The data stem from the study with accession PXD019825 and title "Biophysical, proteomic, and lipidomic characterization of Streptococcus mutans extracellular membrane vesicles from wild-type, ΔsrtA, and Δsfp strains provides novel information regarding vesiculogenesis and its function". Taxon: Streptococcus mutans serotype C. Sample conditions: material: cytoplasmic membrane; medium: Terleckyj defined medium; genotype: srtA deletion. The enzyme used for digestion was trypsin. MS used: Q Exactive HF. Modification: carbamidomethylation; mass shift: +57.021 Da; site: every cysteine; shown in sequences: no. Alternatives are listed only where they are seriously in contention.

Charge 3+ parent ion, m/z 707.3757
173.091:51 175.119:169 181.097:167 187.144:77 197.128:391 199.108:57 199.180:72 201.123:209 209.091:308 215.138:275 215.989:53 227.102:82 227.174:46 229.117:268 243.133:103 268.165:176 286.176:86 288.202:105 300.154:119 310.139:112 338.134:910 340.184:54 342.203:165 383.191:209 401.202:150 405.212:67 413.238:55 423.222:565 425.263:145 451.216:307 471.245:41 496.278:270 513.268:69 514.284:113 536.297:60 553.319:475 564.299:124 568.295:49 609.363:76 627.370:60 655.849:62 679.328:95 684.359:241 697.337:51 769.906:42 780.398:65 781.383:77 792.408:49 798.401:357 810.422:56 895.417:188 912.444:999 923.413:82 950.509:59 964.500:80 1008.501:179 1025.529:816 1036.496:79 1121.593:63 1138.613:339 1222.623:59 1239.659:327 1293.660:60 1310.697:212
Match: EPEIIDIATLLNNMGAHIR
Probability correct: 99%
Other contenders: none
PTMs: none
Monoisotopic mass: 2119.1096 Da
Matched intensity: 82%
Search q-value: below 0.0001
Protein's organism: Streptococcus mutans
Identified fragments:
173.091 51 int AT
175.119 169 y1
181.097 167 ?
187.144 77 int TL-CO
197.128 391 int TL-H2O
199.108 57 a2
199.180 72 int II-CO
201.123 209 int ID-CO
209.091 308 b2-H2O
215.138 275 int TL
215.989 53 ?
227.102 82 b2
227.174 46 int II
229.117 268 int ID
243.133 103 int EI
268.165 176 int IAT-H2O
286.176 86 int IAT
288.202 105 y2
300.154 119 int DIA
310.139 112 ?
338.134 910 b3-H2O
340.184 54 int PEI
342.203 165 int IID
383.191 209 ?
401.202 150 int DIAT
405.212 67 ?
413.238 55 int IDIA
423.222 565 ?
425.263 145 y3
451.216 307 b4-H2O
471.245 41 int EIID
496.278 270 ?
513.268 69 y9 2+
514.284 113 ?
536.297 60 y5-NH3
553.319 475 y5
564.299 124 b5-H2O
568.295 49 int PEIID
609.363 76 ?
627.370 60 ?
655.849 62 y12 2+
679.328 95 b6-H2O
684.359 241 y6
697.337 51 b6
769.906 42 y14 2+
780.398 65 ?
781.383 77 ?
792.408 49 b7-H2O
798.401 357 y7
810.422 56 b7
895.417 188 y8-NH3
912.444 999 y8
923.413 82 ?
950.509 59 ?
964.500 80 b9-H2O
1008.501 179 y9-NH3
1025.529 816 y9
1036.496 79 ?
1121.593 63 y10-NH3
1138.613 339 y10
1222.623 59 y11-NH3
1239.659 327 y11
1293.660 60 y12-NH3
1310.697 212 y12